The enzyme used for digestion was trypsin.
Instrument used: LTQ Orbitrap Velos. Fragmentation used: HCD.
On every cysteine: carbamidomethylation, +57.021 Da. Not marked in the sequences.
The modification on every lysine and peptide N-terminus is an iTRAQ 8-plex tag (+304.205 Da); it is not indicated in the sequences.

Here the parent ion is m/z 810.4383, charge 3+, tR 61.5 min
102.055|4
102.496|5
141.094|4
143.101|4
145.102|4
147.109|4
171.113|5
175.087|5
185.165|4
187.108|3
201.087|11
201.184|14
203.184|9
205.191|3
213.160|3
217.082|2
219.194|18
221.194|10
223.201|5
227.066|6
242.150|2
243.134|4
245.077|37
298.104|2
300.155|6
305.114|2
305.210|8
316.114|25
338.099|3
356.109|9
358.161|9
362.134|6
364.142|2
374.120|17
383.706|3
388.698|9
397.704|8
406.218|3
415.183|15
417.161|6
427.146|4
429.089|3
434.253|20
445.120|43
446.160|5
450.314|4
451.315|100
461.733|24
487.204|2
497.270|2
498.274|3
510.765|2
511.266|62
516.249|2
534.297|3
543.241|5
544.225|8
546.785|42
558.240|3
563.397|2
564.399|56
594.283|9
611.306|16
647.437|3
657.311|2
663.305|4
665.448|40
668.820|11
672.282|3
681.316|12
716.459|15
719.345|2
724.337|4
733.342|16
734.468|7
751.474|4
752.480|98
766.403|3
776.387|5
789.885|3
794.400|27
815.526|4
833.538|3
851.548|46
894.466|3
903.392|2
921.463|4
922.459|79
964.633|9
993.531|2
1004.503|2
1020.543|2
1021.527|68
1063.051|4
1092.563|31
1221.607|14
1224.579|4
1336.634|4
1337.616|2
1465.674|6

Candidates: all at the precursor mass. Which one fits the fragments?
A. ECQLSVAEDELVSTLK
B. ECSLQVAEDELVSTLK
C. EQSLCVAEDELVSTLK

B, peptide ECSLQVAEDELVSTLK.

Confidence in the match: confident
Assigned peaks:
  102.055 immonium E
  171.113 VA internal
  185.165 LV-28 internal
  187.108 VS internal
  201.087 AE internal
  213.160 LV internal
  217.082 ED-28 internal
  227.066 ED-18 internal
  242.150 LQ internal
  243.134 EL internal
  245.077 ED internal
  298.104 AED-18 internal
  300.155 VAE internal
  305.210 whole tag
  316.114 AED internal
  356.109 EDE-18 internal
  358.161 DEL internal
  374.120 EDE internal
  415.183 VAED internal
  434.253 b1
  451.315 y1
  487.204 EDEL internal
  564.399 y2
  594.283 b2
  647.437 y3-18
  663.305 b3-18
  665.448 y3
  681.316 b3
  734.468 y4-18
  752.480 y4
  766.403 a4
  776.387 b4-18
  794.400 b4
  833.538 y5-18
  851.548 y5
  894.466 a5
  922.459 b5
  964.633 y6
  993.531 a6
  1004.503 b6-17
  1021.527 b6
  1092.563 b7
  1221.607 b8
  1336.634 b9
  1337.616 b9 13C
  1465.674 b10